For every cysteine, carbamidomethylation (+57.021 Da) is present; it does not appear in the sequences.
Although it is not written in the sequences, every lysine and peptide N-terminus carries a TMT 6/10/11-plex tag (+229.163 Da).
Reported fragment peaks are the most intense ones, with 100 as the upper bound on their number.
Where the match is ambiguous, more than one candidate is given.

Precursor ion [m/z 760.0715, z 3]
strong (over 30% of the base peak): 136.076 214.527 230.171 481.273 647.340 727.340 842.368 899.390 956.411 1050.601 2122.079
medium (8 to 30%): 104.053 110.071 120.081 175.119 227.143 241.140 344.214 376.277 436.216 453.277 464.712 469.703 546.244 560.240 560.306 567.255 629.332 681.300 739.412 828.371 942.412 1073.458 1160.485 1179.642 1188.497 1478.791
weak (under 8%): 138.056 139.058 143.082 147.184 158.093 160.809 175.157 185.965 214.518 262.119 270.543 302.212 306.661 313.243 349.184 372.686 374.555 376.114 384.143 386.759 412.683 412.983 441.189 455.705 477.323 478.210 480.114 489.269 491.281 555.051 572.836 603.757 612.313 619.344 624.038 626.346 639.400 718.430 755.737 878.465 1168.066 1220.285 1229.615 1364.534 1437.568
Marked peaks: 136.076 [immonium Y] | 230.171 [whole tag] | 376.277 [y1+] | 386.759 [b3++] | 477.323 [y2+] | 1050.601 [b5+] | 1179.642 [b6+] | 1478.791 [b9+]
Candidate: QGKYDEAIDCYTK
How sure: 90%
Other contenders: none found
Modifications: only the fixed ones; Molecular formula: C92[13C]12H163N20[15N]3O31S; Share of listed intensity explained: 19%; Cleavages seen: 6 of 12; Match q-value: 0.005; Protein: RNA polymerase II-associated protein 3 (RPAP3, Q9H6T3); Location: 146-158; Species: Homo sapiens; Neutral mass: 2277.193 Da; Residues whose order the peaks leave open: Q1-K3, Y4-D5, A7-D9, C10-Y11

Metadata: Species: Homo sapiens. Conditions of this sample: strain: iPSC line with NKX2-1 GFP and SFTPC tdTomato reporters; material: iPSC-derived alveolar epithelial type 2 cells; genotype: doxycycline-inducible KRAS G12D in AAVS1; extract: whole proteome; tmt mix: doxycycline vs vehicle. Digestion enzyme: trypsin. MS instrument: Q Exactive HF-X. The software merged each recognised isotope cluster into one peak at charge 1.